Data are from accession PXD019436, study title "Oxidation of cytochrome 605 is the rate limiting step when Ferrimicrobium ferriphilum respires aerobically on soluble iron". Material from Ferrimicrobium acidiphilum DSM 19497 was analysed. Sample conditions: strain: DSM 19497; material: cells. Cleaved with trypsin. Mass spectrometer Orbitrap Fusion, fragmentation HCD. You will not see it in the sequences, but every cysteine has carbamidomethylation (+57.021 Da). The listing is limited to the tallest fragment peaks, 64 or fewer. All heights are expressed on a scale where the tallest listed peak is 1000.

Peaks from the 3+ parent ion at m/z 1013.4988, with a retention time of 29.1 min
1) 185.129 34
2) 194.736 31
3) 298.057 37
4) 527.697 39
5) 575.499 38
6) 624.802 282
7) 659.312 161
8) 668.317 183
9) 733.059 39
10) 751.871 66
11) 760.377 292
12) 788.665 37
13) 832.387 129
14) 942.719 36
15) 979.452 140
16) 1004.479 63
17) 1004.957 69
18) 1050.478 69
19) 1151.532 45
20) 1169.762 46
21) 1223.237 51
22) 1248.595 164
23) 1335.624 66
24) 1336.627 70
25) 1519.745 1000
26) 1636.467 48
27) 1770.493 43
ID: NKEGVITGFCQWVPAPAVNGYSLDLM(ox)R
Estimated confidence: 0.60
Runners-up: something else (prob. 0.40)
Neutral mass: 3037.475 Da
Identified fragments: 1519.75 b(13) | 760.38 b(13)++ | 751.87 b(13)-NH3++